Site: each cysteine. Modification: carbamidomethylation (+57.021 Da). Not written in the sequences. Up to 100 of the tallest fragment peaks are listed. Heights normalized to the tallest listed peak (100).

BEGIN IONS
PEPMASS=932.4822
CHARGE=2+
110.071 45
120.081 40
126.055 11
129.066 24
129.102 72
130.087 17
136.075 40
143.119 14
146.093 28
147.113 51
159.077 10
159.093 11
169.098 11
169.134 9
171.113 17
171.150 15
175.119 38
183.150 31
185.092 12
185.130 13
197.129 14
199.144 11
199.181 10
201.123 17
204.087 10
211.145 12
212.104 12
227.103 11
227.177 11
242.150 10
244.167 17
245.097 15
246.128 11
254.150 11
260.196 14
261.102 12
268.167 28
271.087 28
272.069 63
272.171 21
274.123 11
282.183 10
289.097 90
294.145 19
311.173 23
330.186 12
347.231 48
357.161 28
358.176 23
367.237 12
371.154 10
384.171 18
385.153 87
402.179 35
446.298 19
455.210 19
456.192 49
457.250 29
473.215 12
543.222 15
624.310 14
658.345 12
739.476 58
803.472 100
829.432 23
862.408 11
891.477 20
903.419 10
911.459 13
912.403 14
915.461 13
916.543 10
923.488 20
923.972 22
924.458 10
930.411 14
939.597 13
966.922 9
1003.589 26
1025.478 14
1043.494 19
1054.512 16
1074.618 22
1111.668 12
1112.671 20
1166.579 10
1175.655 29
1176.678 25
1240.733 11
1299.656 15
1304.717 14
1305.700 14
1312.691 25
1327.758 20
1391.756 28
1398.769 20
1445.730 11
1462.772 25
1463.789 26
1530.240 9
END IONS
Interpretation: QCIASETASLPM(+15.99)IVSIK (very strong, 99%)
Modified residues: oxidation on M12; Elemental formula: C79H138N20O27S2; Calculated monoisotopic mass: 1862.9482 Da; Matched intensity: 53%; Cleavages seen: 13 of 16; Source protein: Left-right determination factor 2 (LEFTY2, O00292); Position in protein: 315-331; Protein's organism: Homo sapiens; Order not shown by the fragments: Q1-C2, P11-I13
Peak labels: 803.472 is y7+, 289.097 is b2+, 385.153 is b3-NH3+, 129.102 is y1-H2O+, 272.069 is b2-NH3+, 147.113 is y1+, 456.192 is b4-NH3+, 347.231 is y3+, 402.179 is b3+, 183.150 is internal LP-CO, 1175.655 is y11+, 457.250 is internal PM(+15.99)IV, 1391.756 is y13+, 271.087 is b2-H2O+, 1003.589 is y9+, 1462.772 is y14+, 358.176 is internal LPM(+15.99), 923.972 is precursor-NH3++, 1074.618 is y10+, 923.488 is precursor-H2O++, 455.210 is b4-H2O+, 1043.494 is b10-H2O+, 446.298 is y4+, 384.171 is b3-H2O+, 201.123 is internal SL, 130.087 is y1-NH3+, 245.097 is internal PM(+15.99), 543.222 is b5-NH3+, 930.411 is b9-H2O+, 1304.717 is y12+, 260.196 is y2+, 185.130 is internal IA, 473.215 is b4+, 1111.668 is y11-CH4SO+, 211.145 is internal LP, 261.102 is a2+, 274.123 is internal CI, 1445.730 is y14-NH3+, 246.128 is internal CI-CO, 916.543 is y8+, 159.077 is internal AS

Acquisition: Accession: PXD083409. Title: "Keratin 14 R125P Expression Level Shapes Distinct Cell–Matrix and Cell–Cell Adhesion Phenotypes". The biological material was derived from Homo sapiens. Sample conditions: material: integrin adhesion complexes from keratinocytes; time: 72 h culture; extract: DTBP-crosslinked integrin adhesion complex isolation, in-gel trypsin digestion. Digest: trypsin. The experiment used Q Exactive HF as its mass spectrometer.